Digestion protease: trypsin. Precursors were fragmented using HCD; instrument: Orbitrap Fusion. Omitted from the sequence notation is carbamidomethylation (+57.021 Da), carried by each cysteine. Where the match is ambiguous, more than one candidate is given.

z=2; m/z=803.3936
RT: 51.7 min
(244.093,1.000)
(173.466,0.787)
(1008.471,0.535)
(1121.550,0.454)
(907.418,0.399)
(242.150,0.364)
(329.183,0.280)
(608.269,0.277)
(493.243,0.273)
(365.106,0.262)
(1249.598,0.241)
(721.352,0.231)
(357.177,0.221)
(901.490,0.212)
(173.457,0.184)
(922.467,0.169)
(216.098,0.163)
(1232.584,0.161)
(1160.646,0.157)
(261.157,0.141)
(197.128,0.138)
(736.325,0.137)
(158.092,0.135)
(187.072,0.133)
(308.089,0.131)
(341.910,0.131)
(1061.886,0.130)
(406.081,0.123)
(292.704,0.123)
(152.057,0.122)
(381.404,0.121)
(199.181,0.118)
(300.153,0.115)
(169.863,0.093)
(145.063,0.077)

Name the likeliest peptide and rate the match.
1) GGEIQLTDAIDTMNK, probability 99%

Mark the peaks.
  187.072 GE internal
  216.098 a3
  242.150 IQ internal
  244.093 b3
  261.157 y2
  300.153 GEI internal
  329.183 a4
  357.177 b4
  493.243 y4
  608.269 y5
  721.352 y6
  907.418 y8
  1008.471 y9
  1121.550 y10
  1232.584 y11-NH3
  1249.598 y11

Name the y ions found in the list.
y2, y4, y5, y6, y8, y9, y10 and y11.

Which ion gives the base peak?
m/z 244.093, ion b3, the first 3 residues (GGE), charge 1+.